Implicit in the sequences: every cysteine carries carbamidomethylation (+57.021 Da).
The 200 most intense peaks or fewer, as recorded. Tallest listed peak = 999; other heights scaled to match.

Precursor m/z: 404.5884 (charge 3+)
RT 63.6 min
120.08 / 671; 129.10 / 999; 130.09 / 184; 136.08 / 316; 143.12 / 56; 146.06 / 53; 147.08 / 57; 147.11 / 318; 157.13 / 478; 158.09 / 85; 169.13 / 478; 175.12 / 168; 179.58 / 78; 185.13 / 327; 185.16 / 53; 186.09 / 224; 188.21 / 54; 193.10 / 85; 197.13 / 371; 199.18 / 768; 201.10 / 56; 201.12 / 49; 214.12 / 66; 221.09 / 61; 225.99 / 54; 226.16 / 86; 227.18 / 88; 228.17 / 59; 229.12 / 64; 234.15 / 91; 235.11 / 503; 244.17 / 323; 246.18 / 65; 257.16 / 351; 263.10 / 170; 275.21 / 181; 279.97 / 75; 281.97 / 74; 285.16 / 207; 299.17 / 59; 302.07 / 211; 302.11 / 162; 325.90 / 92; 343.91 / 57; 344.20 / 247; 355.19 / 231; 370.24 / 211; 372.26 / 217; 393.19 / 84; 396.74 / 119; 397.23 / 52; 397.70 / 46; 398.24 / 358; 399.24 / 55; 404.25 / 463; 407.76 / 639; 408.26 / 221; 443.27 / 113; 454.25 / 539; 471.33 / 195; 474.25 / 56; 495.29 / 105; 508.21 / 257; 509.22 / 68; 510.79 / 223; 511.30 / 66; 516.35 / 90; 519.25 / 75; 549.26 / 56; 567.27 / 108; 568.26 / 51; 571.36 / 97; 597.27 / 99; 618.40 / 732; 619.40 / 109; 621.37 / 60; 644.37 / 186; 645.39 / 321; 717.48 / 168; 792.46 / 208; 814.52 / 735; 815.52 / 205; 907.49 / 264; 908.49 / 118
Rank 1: LAGGVPVFVKPK, 99%
Modified residues: none | Precursor mass error: -0.3 ppm | Backbone bonds with an ion: 9 of 11 | Protein's organism: Liquorilactobacillus hordei | Residues whose order the peaks leave open: L1-A2
Fragment annotation:
  120.08 imm. F
  129.10 y1-H2O
  130.09 y1-NH3
  147.11 y1
  157.13 a2
  185.13 b2
  186.09 internal AGG
  214.12 internal GGV
  226.16 y2-H2O
  244.17 y2
  285.16 internal AGGV
  299.17 b4
  344.20 internal PVF
  370.24 a5
  372.26 y3
  398.24 b5
  399.24 b5 13C
  407.76 y7²⁺
  408.26 y7²⁺ 13C
  443.27 internal VPVF
  471.33 y4
  495.29 b6
  571.36 internal PVFVK
  618.40 y5
  619.40 y5 13C
  814.52 y7
  815.52 y7 13C

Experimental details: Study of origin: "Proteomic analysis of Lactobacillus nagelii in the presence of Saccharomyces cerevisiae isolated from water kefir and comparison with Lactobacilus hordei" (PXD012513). The sample: organism: Liquorilactobacillus hordei; strain: TMW 1.1822; material: whole culture cells; treatment: none (single culture); time: 10 hour; medium: water kefir medium. Enzyme: trypsin. Mass spectrometer: Q Exactive HF. Fragmentation method: HCD.